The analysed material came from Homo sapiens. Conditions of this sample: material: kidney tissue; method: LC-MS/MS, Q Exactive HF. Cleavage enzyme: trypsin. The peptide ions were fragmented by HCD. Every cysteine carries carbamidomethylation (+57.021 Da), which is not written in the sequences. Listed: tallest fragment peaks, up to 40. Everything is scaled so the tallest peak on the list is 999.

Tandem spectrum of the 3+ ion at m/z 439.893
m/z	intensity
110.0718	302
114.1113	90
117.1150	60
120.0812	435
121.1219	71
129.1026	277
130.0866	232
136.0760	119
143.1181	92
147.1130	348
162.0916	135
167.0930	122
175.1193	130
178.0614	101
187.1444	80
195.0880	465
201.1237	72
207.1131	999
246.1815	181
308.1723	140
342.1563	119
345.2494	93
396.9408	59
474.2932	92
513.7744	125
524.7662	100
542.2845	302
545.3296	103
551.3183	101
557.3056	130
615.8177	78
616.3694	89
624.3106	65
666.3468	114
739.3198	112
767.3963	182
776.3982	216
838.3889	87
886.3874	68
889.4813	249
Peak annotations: 147.1130 (y1) | 246.1815 (y2) | 345.2494 (y3) | 474.2932 (y4) | 545.3296 (y5) | 616.3694 (y6) | 776.3982 (y7) | 889.4813 (y8) | 513.7744 (y9(2+)) | 542.2845 (y10(2+)) | 615.8177 (y11(2+)) | 129.1026 (y1-H2O) | 130.0866 (y1-NH3) | 207.1131 (a2) | 167.0930 (internal GH-CO) | 195.0880 (internal GH) | 308.1723 (internal GHL) | 342.1563 (internal FGH) | 110.0718 (imm. H) | 120.0812 (imm. F)
Candidate sequences:
1. SFGHLCAAEVVK 0.99
Mods: only the fixed ones
Chemical formula: C58H92N16O17S
Calculated mass: 1316.6547 Da
Share of listed intensity explained: 72%
Bonds covered: 11 of 11
Observed mass: 1316.657 Da
Stretches of unproven order: none